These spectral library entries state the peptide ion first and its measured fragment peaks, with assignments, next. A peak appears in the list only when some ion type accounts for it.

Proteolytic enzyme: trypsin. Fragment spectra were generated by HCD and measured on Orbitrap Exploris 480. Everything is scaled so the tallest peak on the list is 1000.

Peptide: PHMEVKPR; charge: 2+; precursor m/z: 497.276
<peaks>
[104.05 10] immonium M
[110.07 182] immonium H
[157.11 11] y(1)-H2O
[175.12 47] y(1)
[207.13 120] a(2)
[217.11 18] b(2)-H2O
[226.16 118] int KP
[228.17 13] int VK
[235.12 628] b(2)
[241.11 19] int HM-CO
[255.15 11] y(2)-NH3
[261.09 14] int ME
[269.11 69] int HM
[272.17 57] y(2)
[366.16 37] b(3)
[380.14 20] int HME-H2O
[380.21 26] y(6) 2+
[398.15 26] int HME
[400.27 56] y(3)
[439.74 26] y(7)-H2O 2+
[448.75 839] y(7) 2+
[488.27 71] precursor-H2O 2+
[495.21 37] b(4)
[499.34 151] y(4)
[594.27 25] b(5)
[610.37 12] y(5)-H2O
[628.38 344] y(5)
[722.37 10] b(6)
[742.40 38] y(6)-NH3
[759.42 1000] y(6)
[896.48 112] y(7)
</peaks>
Chance of being right: 0.90

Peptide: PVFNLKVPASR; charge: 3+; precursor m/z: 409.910
<peaks>
[120.08 88] immonium F
[169.10 35] int PA
[169.13 225] a(2)
[175.12 47] y(1)
[197.13 121] b(2)
[215.63 245] y(4) 2+
[262.12 77] int FN
[333.19 69] y(3)
[413.22 45] y(4)-NH3
[430.24 1000] y(4)
[458.24 174] b(4)
[516.31 106] y(9) 2+
[529.31 275] y(5)
[543.33 72] a(5)
[565.84 95] y(10) 2+
[571.33 123] b(5)
</peaks>
Chance of being right: 0.90

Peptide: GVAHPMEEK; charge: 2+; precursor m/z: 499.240
<peaks>
[102.06 63] immonium E
[110.07 411] immonium H
[129.10 714] a(2)
[130.09 153] y(1)-NH3
[147.11 192] y(1)
[157.10 236] b(2)
[181.11 102] int AH-CO
[209.10 207] int AH
[228.13 43] b(3)
[229.10 44] int PM
[258.15 183] y(2)-H2O
[276.16 124] y(2)
[337.20 235] a(4)
[358.15 92] int PME
[365.20 221] b(4)
[385.68 164] y(6) 2+
[387.19 71] y(3)-H2O
[405.20 57] y(3)
[421.20 137] y(7) 2+
[426.19 94] b(8) 2+
[487.19 134] int PMEE
[490.23 247] precursor-H2O 2+
[536.24 99] y(4)
[593.29 45] b(6)
[615.28 50] y(5)-H2O
[633.29 1000] y(5)
[722.34 179] b(7)
[752.34 72] y(6)-H2O
[770.35 126] y(6)
[823.37 45] y(7)-H2O
[841.39 211] y(7)
[851.38 108] b(8)
</peaks>
Chance of being right: 0.90

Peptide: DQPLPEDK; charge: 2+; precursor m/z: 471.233
<peaks>
[129.10 35] y(1)-H2O
[147.11 16] y(1)
[183.15 95] int PL-CO
[211.14 67] int PL
[216.10 56] a(2)
[226.08 82] b(2)-H2O
[226.12 15] int QP
[227.07 184] b(2)-NH3
[227.10 22] int PE
[244.09 317] b(2)
[244.13 22] y(2)-H2O
[262.14 119] y(2)
[341.14 20] b(3)
[342.13 93] int PED
[349.69 116] y(6) 2+
[391.18 18] y(3)
[404.71 18] y(7)-H2O 2+
[488.24 1000] y(4)
[552.27 38] int PLPED
[601.32 101] y(5)
[680.36 20] y(6)-H2O
[698.37 816] y(6)
[809.41 31] y(7)-NH3
</peaks>
Chance of being right: 0.99

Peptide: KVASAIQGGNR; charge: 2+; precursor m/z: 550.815
<peaks>
[101.11 85] a(1)
[175.12 56] y(1)
[200.18 43] a(2)
[210.16 35] b(2)-H2O
[211.15 35] b(2)-NH3
[228.17 51] b(2)
[271.21 32] a(3)
[299.21 39] b(3)
[403.21 142] y(4)
[457.28 34] b(5)
[531.27 124] y(5)
[542.30 137] precursor-NH3 2+
[570.36 35] b(6)
[644.35 159] y(6)
[715.39 163] y(7)
[784.41 30] y(8)-H2O
[802.42 297] y(8)
[873.46 1000] y(9)
[972.53 369] y(10)
</peaks>
Chance of being right: 0.99